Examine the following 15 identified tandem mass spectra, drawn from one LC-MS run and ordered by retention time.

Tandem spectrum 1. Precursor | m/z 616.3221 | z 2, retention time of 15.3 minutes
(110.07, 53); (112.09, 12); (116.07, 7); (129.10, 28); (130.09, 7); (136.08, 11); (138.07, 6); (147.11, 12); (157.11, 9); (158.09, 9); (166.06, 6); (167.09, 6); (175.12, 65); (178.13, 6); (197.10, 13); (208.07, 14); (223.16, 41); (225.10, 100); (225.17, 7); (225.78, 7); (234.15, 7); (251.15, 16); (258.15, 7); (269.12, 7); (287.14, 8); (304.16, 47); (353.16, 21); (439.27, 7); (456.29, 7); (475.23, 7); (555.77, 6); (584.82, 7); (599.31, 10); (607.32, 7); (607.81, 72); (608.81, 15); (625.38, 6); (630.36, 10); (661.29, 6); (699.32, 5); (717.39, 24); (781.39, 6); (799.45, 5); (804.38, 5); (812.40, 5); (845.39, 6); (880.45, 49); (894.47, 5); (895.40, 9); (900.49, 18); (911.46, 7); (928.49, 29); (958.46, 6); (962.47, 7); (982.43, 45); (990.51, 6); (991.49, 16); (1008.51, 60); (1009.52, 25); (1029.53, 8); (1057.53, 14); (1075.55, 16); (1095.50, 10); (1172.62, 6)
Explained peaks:
  175.12 y1 +R
  304.16 y2 +E
  962.47 y8
  1075.55 y9 +L
  625.38 b5
  799.45 b7 +SS
  928.49 b8 +E
  1057.53 b9 +E
  157.11 y1-18
  158.09 y1-17
  287.14 y2-17
  911.46 b8-17
  900.49 a8
  607.32 parent-18(2+)
  607.81 parent-17(2+)
  112.09 Imm-R-17
Rank 1: RLQNLSSEER (prob. 99%)
Monoisotopic mass: 1230.6317 Da | Explained intensity: 31%

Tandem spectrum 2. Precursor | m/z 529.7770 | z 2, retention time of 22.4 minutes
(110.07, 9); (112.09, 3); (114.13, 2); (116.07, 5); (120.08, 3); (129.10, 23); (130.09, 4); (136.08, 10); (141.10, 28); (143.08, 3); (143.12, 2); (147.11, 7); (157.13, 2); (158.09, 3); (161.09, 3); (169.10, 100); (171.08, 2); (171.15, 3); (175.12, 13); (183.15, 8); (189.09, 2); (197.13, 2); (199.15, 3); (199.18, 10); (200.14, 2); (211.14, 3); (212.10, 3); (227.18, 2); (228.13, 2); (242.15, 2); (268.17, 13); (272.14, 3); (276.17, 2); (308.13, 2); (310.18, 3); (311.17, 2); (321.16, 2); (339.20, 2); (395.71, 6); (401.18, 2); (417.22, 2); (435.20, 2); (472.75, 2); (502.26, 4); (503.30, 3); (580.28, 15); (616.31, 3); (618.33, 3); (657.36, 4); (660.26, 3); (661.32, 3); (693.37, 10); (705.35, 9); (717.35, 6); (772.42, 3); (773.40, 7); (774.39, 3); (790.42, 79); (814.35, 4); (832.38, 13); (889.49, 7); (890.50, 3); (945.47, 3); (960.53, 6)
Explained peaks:
  175.12 y1 +R
  276.17 y2 +T
  502.26 y4 +PE
  616.31 y5 +N
  717.35 y6 +T
  832.38 y7 +D
  945.47 y8 +L
  227.18 b2 +LL
  158.09 y1-17
  199.18 a2
  112.09 Imm-R-17
Rank 1: LLDTNPETR (prob. 90%)
Monoisotopic mass: 1057.5404 Da | Explained intensity: 12%

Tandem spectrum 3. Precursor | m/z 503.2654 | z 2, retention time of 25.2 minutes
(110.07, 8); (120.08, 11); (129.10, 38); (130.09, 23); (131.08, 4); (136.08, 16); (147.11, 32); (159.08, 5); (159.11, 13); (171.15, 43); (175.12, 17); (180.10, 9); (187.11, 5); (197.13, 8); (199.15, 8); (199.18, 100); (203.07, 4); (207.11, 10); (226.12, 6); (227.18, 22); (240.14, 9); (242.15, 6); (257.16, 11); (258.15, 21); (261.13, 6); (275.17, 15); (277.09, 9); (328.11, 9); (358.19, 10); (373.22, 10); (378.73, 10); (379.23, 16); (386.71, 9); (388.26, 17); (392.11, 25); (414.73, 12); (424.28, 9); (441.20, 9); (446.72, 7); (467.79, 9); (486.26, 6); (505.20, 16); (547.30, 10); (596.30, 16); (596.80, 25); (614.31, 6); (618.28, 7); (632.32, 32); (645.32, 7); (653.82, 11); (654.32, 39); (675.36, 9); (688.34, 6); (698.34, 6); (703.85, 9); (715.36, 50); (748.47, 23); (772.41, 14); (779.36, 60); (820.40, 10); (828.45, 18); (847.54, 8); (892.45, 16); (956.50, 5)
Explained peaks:
  147.11 y1 +K
  275.17 y2 +Q
  388.26 y3 +L
  632.32 y5 +ED
  779.36 y6 +M[Oxidation]
  892.45 y7 +L
  446.72 y7(2+)
  227.18 b2 +LL
  618.28 b5 +M[Oxidation]ED
  129.10 y1-18
  130.09 y1-17
  257.16 y2-18
  258.15 y2-17
  486.26 y4-17
  614.31 y5-18
  715.36 y6-64
  828.45 y7-64
  414.73 y7-64(2+)
  199.18 a2
  392.11 internal-M[Oxidation]ED
  505.20 internal-LM[Oxidation]ED
Rank 1: LLM[Oxidation]EDLQK (prob. 99%)
Monoisotopic mass: 1004.5212 Da | Explained intensity: 52%

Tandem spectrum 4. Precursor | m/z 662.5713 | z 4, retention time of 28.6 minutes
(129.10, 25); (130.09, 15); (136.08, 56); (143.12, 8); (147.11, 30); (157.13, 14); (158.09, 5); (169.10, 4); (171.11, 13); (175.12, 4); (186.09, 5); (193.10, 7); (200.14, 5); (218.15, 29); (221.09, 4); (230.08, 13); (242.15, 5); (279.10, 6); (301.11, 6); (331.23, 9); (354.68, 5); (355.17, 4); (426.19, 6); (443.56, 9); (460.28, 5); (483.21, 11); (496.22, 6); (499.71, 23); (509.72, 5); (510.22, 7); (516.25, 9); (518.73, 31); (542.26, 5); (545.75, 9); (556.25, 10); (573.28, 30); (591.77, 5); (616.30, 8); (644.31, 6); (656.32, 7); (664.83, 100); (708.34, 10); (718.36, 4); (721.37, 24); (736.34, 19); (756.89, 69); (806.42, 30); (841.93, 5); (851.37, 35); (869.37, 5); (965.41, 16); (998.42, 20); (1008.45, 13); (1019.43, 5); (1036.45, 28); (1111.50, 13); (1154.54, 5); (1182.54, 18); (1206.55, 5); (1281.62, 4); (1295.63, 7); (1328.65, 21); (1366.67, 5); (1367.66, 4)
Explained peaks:
  147.11 y1 +K
  218.15 y2 +A
  331.23 y3 +L
  460.28 y4 +E
  718.36 y6 +EE
  616.30 y12(2+)
  1328.65 y13 +P
  664.83 y13(2+)
  443.56 y13(3+)
  721.37 y14(2+) +L
  756.89 y15(2+) +A
  806.42 y16(2+) +V
  841.93 y17(2+) +A
  1295.63 y26(2+)
  516.25 b6
  573.28 b7 +G
  736.34 b8 +Y
  851.37 b9 +D
  426.19 b9(2+)
  965.41 b10 +N
  483.21 b10(2+)
  1036.45 b11 +A
  518.73 b11(2+)
  1206.55 b13 +VA
  129.10 y1-18
  130.09 y1-17
  200.14 y2-18
  656.32 y13-17(2+)
  556.25 b7-17
  1019.43 b11-17
  509.72 b11-18(2+)
  510.22 b11-17(2+)
  708.34 a8
  1008.45 a11
  143.12 internal-AV-28
  158.09 internal-NA-28
  169.10 internal-PA
  171.11 internal-AV
  186.09 internal-NA
  193.10 internal-GY-28
  221.09 internal-GY
  230.08 internal-DN
  242.15 internal-AVA
  279.10 internal-YD
  301.11 internal-DNA
  136.08 Imm-Y
Rank 1: GRGGSTGYDNAVALPAGGRGDEEELAK (prob. 99%)
Monoisotopic mass: 2646.2634 Da | Explained intensity: 83%

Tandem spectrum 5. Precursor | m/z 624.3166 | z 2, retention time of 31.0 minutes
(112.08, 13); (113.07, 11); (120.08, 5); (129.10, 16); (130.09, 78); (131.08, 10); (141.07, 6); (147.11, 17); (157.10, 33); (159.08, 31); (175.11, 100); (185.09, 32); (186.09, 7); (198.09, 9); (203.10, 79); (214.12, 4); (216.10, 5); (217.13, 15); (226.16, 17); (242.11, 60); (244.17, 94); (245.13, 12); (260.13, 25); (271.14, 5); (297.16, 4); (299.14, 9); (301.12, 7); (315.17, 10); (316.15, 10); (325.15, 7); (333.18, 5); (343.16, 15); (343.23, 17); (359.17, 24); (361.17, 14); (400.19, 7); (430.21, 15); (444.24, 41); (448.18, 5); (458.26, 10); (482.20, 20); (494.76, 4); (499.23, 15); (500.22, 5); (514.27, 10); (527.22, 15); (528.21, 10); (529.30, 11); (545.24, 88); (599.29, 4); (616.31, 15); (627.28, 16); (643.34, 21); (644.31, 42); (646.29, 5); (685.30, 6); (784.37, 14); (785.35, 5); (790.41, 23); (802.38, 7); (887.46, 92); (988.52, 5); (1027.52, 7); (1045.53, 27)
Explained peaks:
  147.11 y1 +K
  244.17 y2 +P
  343.23 y3 +V
  458.26 y4 +D
  529.30 y5 +A
  643.34 y6 +N
  790.41 y7 +F
  887.46 y8 +P
  444.24 y8(2+)
  988.52 y9 +T
  494.76 y9(2+)
  1045.53 y10 +G
  203.10 b2 +TT
  260.13 b3 +G
  361.17 b4 +T
  129.10 y1-18
  130.09 y1-17
  226.16 y2-18
  1027.52 y10-18
  514.27 y10-18(2+)
  185.09 b2-18
  242.11 b3-18
  343.16 b4-18
  175.11 a2
  333.18 a4
  131.08 internal-TG-28
  141.07 internal-TG-18
  159.08 internal-TG
  186.09 internal-NA
  217.13 internal-PF-28
  245.13 internal-PF
  301.12 internal-NAD
  359.17 internal-PFN
  400.19 internal-NADV
  430.21 internal-PFNA
  448.18 internal-FNAD
  545.24 internal-PFNAD
  644.31 internal-PFNADV
  120.08 Imm-F
Rank 1: TTGTPFNADVPK (prob. 99%)
Monoisotopic mass: 1246.6194 Da | Explained intensity: 81%

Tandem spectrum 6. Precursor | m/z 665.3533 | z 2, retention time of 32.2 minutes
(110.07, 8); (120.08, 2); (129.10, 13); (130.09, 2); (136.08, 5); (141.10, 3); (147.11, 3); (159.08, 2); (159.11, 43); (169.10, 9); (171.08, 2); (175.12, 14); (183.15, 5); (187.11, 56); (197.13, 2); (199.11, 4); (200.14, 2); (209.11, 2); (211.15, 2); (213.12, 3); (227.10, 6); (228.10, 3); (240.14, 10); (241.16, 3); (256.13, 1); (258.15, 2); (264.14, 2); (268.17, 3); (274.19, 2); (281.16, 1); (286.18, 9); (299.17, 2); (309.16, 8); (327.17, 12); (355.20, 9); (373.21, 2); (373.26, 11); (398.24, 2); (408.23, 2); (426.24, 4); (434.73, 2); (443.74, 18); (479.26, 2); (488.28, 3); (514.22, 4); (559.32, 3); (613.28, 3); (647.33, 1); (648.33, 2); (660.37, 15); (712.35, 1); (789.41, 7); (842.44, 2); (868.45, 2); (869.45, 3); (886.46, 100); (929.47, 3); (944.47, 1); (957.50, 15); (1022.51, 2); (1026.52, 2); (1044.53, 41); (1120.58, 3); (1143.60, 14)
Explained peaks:
  175.12 y1 +R
  274.19 y2 +V
  373.26 y3 +V
  488.28 y4 +D
  559.32 y5 +A
  660.37 y6 +T
  789.41 y7 +E
  886.46 y8 +P
  443.74 y8(2+)
  957.50 y9 +A
  479.26 y9(2+)
  1044.53 y10 +S
  1143.60 y11 +V
  187.11 b2 +SV
  286.18 b3 +V
  373.21 b4 +S
  868.45 y8-18
  869.45 y8-17
  434.73 y8-18(2+)
  1026.52 y10-18
  169.10 b2-18
  268.17 b3-18
  355.20 b4-18
  426.24 b5-18
  159.11 a2
  159.08 internal-SA
  199.11 internal-PE-28
  227.10 internal-PE
  240.14 internal-VSA-18
  256.13 internal-SAP
  258.15 internal-VSA
  514.22 internal-PETAD
  613.28 internal-PETADV
Rank 1: SVVSAPETADVVR (prob. 99%)
Monoisotopic mass: 1328.6936 Da | Explained intensity: 81%

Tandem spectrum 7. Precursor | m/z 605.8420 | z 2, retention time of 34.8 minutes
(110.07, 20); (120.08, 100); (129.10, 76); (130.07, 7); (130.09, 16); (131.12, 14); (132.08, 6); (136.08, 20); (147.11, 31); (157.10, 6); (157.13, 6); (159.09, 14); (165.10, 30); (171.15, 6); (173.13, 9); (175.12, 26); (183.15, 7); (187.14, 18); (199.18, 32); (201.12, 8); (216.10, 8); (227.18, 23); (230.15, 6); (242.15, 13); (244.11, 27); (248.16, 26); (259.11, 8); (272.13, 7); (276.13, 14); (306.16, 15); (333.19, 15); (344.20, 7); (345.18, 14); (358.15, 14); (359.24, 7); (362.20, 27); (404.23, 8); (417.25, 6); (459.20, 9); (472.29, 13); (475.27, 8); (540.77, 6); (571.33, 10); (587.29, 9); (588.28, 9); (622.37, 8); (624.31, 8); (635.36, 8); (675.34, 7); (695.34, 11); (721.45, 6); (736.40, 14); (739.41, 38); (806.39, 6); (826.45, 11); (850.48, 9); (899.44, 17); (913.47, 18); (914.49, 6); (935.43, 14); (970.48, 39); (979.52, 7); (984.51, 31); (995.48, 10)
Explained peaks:
  175.12 y1 +R
  359.24 y3 +LA
  571.33 y5 +PD
  739.41 y7 +PA
  826.45 y8 +S
  913.47 y9 +S
  984.51 y10 +A
  227.18 b2 +LL
  199.18 a2
Rank 1: LLASSPAPDLAR (prob. 99%)
Monoisotopic mass: 1209.6717 Da | Explained intensity: 19%
Looks chimeric with: FQEMAEAAWK/2 at m/z 605.78, with y1 147.11, b2 276.13, y2 333.19, y3 404.23, y4 475.27, y6 675.34, y7 806.39, y8 935.43

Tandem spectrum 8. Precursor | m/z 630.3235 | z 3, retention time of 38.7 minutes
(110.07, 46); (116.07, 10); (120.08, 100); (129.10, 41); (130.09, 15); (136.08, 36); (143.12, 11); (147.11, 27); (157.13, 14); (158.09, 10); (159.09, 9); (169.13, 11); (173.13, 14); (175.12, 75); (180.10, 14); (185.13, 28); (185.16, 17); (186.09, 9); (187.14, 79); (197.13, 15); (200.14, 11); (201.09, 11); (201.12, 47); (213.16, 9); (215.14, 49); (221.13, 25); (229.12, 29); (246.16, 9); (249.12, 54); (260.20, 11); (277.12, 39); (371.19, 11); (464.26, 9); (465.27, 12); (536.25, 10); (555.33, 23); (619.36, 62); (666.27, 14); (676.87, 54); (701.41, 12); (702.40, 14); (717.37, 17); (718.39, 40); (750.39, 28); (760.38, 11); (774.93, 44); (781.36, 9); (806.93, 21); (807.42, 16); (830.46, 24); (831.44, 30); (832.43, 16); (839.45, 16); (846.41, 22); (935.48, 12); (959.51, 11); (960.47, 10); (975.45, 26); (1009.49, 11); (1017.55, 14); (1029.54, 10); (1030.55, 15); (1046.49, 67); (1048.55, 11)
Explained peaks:
  175.12 y1 +R
  555.33 y10(2+)
  619.36 y12(2+) +GA
  676.87 y13(2+) +D
  750.39 y14(2+) +M[Oxidation]
  806.93 y15(2+) +L
  277.12 b2 +FE
  158.09 y1-17
  718.39 y14-64(2+)
  774.93 y15-64(2+)
  249.12 a2
  120.08 Imm-F
Rank 1: FELM[Oxidation]DGAPVRGESIPVR (prob. 90%)
Monoisotopic mass: 1887.9513 Da | Explained intensity: 35%

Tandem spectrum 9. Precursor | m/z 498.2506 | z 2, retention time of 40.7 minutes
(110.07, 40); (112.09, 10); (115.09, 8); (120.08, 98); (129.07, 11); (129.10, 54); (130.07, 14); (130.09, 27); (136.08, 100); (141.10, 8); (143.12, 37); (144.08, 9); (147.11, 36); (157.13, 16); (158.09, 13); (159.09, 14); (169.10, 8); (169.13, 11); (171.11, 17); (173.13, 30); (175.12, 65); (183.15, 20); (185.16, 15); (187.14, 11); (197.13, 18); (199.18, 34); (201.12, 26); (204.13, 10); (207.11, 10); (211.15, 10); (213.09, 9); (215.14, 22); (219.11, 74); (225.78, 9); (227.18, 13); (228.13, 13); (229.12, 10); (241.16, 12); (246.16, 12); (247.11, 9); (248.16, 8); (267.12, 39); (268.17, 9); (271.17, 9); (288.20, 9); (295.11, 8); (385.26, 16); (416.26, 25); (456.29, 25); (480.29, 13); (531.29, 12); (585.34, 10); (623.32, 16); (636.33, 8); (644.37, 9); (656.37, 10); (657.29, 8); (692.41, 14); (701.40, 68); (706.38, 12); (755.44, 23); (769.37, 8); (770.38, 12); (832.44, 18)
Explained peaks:
  175.12 y1 +R
  416.26 y4 +ALG
  531.29 y5 +D
  644.37 y6 +I
  701.40 y7 +G
  832.44 y8 +M
  295.11 b2 +YM
  158.09 y1-17
  267.12 a2
  112.09 Imm-R-17
  136.08 Imm-Y
Rank 1: YMGIDALGR (prob. 98%)
Monoisotopic mass: 994.4906 Da | Explained intensity: 27%

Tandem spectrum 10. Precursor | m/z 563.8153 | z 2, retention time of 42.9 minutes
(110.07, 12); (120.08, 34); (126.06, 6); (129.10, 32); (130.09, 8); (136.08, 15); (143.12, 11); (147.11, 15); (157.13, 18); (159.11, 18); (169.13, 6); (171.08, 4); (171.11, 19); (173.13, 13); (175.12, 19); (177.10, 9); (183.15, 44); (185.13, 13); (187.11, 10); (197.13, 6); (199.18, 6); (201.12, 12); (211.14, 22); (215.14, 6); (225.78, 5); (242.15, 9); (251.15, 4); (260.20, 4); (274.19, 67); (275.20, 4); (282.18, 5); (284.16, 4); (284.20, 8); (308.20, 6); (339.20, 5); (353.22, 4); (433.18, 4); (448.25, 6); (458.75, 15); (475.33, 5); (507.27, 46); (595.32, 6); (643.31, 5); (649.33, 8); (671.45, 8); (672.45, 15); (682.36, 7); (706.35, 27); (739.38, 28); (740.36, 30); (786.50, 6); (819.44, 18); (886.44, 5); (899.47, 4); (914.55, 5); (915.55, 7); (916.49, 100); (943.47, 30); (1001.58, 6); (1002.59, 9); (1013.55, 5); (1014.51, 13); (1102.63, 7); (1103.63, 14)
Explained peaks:
  175.12 y1 +R
  274.19 y2 +V
  649.33 y5 +PYD
  706.35 y6 +G
  819.44 y7 +L
  916.49 y8 +P
  458.75 y8(2+)
  1013.55 y9 +P
  507.27 y9(2+)
  211.14 b2 +LP
  308.20 b3 +P
  899.47 y8-17
  183.15 a2
  143.12 internal-LG-28
  171.11 internal-LG
  433.18 internal-GPYD
  643.31 internal-PLGPYD
  136.08 Imm-Y
Rank 1: LPPLGPYDVR (prob. 99%)
Monoisotopic mass: 1125.6182 Da | Explained intensity: 47%

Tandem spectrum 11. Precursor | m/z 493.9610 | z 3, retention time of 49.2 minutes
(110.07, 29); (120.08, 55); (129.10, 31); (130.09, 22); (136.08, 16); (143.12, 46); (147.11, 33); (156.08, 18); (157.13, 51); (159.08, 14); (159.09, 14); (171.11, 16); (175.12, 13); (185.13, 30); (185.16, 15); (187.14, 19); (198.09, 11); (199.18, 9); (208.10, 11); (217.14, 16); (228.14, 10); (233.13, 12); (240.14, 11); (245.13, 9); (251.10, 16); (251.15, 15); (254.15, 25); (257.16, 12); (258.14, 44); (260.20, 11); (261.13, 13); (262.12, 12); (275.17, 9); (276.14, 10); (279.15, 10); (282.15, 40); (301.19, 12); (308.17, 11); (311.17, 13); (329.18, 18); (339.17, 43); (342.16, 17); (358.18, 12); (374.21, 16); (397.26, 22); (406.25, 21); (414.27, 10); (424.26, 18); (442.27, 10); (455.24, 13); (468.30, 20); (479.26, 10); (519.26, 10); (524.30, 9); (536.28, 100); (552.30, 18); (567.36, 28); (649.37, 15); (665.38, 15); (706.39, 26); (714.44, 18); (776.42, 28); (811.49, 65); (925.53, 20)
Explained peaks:
  147.11 y1 +K
  260.20 y2 +L
  397.26 y3 +H
  468.30 y4 +A
  567.36 y5 +V
  714.44 y6 +F
  811.49 y7 +P
  406.25 y7(2+)
  925.53 y8 +N
  185.13 b2 +IA
  329.18 b4 +SG
  442.27 b5 +L
  129.10 y1-18
  130.09 y1-17
  254.15 b3-18
  311.17 b4-18
  424.26 b5-18
  157.13 a2
  301.19 a4
  414.27 a5
  240.14 internal-SGL-18
  258.14 internal-SGL
  308.17 internal-VAH
  455.24 internal-FVAH
  552.30 internal-PFVAH
  665.38 internal-PFVAHL
  110.07 Imm-H
  120.08 Imm-F
Rank 1: IASGLLNPFVAHLK (prob. 99%)
Monoisotopic mass: 1478.8609 Da | Explained intensity: 50%

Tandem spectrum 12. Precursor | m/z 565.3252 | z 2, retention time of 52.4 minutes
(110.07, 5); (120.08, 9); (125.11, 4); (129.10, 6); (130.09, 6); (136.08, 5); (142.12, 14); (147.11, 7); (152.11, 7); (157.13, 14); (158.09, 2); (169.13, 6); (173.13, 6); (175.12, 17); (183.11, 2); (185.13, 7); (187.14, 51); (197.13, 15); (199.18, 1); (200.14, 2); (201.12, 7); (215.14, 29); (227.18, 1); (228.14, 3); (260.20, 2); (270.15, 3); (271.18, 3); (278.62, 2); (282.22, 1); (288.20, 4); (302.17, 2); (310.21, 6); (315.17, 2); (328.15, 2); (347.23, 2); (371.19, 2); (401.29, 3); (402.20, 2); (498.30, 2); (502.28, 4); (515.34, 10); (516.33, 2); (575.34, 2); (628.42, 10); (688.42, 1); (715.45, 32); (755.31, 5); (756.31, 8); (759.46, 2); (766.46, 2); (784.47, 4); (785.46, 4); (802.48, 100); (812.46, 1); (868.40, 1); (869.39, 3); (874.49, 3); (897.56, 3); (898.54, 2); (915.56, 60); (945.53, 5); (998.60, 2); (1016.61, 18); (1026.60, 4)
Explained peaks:
  147.11 y1 +K
  260.20 y2 +L
  347.23 y3 +S
  575.34 y5 +DI
  688.42 y6 +L
  759.46 y7 +A
  874.49 y8 +D
  945.53 y9 +A
  185.13 b2 +AL
  371.19 b4 +AD
  129.10 y1-18
  130.09 y1-17
  157.13 a2
Rank 1: ALADALDISLK (prob. 90%)
Monoisotopic mass: 1128.6390 Da | Explained intensity: 11%

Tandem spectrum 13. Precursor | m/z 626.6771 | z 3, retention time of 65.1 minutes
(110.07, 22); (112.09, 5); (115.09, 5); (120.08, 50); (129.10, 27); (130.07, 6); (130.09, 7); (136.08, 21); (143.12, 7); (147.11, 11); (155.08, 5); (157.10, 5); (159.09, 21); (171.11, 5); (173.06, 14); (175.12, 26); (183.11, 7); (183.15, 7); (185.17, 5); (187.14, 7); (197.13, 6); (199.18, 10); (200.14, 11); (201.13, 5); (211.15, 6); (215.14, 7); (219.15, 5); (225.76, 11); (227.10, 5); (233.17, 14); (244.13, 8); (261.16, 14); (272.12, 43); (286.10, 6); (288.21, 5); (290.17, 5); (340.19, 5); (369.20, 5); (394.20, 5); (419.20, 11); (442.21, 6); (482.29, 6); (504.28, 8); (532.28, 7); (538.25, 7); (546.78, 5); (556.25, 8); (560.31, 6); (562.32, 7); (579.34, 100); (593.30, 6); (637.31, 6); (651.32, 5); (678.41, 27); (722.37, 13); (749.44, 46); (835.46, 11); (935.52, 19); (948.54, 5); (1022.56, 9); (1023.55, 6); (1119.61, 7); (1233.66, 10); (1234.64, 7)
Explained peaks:
  175.12 y1 +R
  369.20 y3 +GH
  482.29 y4 +L
  579.34 y5 +P
  290.17 y5(2+)
  678.41 y6 +V
  749.44 y7 +A
  935.52 y8 +W
  1022.56 y9 +S
  1119.61 y10 +P
  560.31 y10(2+)
  1233.66 y12 +GG
  173.06 b2 +DG
  272.12 b3 +V
  419.20 b4 +F
  532.28 b5 +L
  562.32 y5-17
  244.13 a3
  504.28 a5
  129.10 internal-GV-28
  143.12 internal-LG-28
  155.08 internal-GP
  157.10 internal-GV
  171.11 internal-LG
  183.15 internal-PL-28
  197.13 internal-VP
  211.15 internal-PL
  233.17 internal-FL-28
  261.16 internal-FL
  442.21 internal-PSWA
  110.07 Imm-H
  112.09 Imm-R-17
  120.08 Imm-F
  159.09 Imm-W
Rank 1: DGVFLLGGPSWAVPLGHR (prob. 90%)
Monoisotopic mass: 1876.9948 Da | Explained intensity: 72%

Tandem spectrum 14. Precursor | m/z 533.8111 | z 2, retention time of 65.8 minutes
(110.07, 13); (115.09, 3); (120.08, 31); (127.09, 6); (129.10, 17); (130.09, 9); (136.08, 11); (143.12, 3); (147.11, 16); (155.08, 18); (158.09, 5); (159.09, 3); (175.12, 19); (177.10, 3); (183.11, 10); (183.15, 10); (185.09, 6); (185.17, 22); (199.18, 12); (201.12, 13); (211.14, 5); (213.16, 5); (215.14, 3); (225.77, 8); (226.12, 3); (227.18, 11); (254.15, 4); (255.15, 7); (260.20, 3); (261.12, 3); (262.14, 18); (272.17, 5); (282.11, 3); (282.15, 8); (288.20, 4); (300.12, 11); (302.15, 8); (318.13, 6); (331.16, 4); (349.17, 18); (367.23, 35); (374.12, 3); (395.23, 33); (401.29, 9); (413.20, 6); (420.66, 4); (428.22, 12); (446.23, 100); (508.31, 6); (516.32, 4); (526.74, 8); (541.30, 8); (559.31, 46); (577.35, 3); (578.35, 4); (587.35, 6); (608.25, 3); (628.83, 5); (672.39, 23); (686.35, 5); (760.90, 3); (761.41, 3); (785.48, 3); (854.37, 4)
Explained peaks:
  147.11 y1 +K
  559.31 y5
  672.39 y6 +L
  785.48 y7 +L
  282.15 b3 +[Gln->pyro-Glu]-QGI
  395.23 b4 +L
  508.31 b5 +L
  129.10 y1-18
  130.09 y1-17
  541.30 y5-18
  254.15 a3
  367.23 a4
  413.20 internal-TDVP
Rank 1: [Gln->pyro-Glu]-QGILLTDVPK (prob. 90%)
Monoisotopic mass: 1065.6070 Da | Explained intensity: 31%

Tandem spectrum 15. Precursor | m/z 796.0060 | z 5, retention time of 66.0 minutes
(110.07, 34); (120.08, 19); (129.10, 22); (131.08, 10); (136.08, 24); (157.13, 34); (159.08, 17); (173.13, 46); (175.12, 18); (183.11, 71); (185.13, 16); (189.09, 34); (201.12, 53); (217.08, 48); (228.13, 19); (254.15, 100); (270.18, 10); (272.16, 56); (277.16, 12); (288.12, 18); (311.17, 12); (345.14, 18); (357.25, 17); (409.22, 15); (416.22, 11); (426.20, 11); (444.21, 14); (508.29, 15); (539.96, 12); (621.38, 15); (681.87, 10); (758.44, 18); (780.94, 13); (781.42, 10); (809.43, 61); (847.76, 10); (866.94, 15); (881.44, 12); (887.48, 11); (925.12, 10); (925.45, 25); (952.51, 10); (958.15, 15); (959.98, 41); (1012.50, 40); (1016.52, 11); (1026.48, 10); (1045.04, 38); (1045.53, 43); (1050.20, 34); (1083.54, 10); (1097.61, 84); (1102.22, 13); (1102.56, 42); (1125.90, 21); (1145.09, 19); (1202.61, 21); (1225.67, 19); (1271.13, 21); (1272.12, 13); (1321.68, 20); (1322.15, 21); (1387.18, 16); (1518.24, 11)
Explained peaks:
  175.12 y1 +R
  409.22 y3 +SF
  508.29 y4 +V
  621.38 y5 +L
  758.44 y6 +H
  887.48 y7 +E
  1097.61 y9 +PI
  1225.67 y10 +Q
  681.87 y11(2+) +H
  809.43 y14(2+) +GPT
  539.96 y14(3+)
  866.94 y15(2+) +D
  959.98 y17(2+) +GE
  1016.52 y18(2+) +L
  1145.09 y21(2+) +SIG
  1202.61 y22(2+) +D
  1271.13 y23(2+) +H
  847.76 y23(3+)
  881.44 y24(3+) +T
  1387.18 y25(2+) +M
  925.12 y25(3+)
  958.15 y26(3+) +V
  1518.24 y27(2+) +Y
  1012.50 y27(3+)
  1050.20 y28(3+) +I
  1102.22 y30(3+) +GV
  1125.90 y31(3+) +A
  201.12 b2 +IS
  272.16 b3 +A
  183.11 b2-18
  254.15 b3-18
  173.13 a2
  131.08 internal-SA-28
  157.13 internal-AL-28
  159.08 internal-SA
  185.13 internal-AL
  189.09 internal-SE-28
  217.08 internal-SE
  228.13 internal-AGV
  270.18 internal-GVI
  277.16 internal-IY
  288.12 internal-SEA
  345.14 internal-SEAG
  110.07 Imm-H
  120.08 Imm-F
  136.08 Imm-Y
  925.45 y25(3+)+i
  1102.56 y30(3+)+i
Rank 1: ISALSEAGVIYVMTHDSIGLGEDGPTHQPIEHLVSFR (prob. 99%)
Monoisotopic mass: 3974.9837 Da | Explained intensity: 82%

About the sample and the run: Sample species: Triticum aestivum. GFP-tagged wheat proteins TaRACK1B, TaSGT1 and TaHSP90 were transiently expressed in wheat protoplasts and immunoprecipitated to identify their co-purifying interacting proteins by LC-MS/MS. Each run holds the pull-down of one bait protein. Recorded for this sample: material: protoplasts; genotype: transient expression of TaSGT1-GFP; treatment: bait TaSGT1-GFP; time: 16 h after transfection; extract: immunoprecipitation eluate. The protease here was trypsin. Fragment ions were generated by HCD.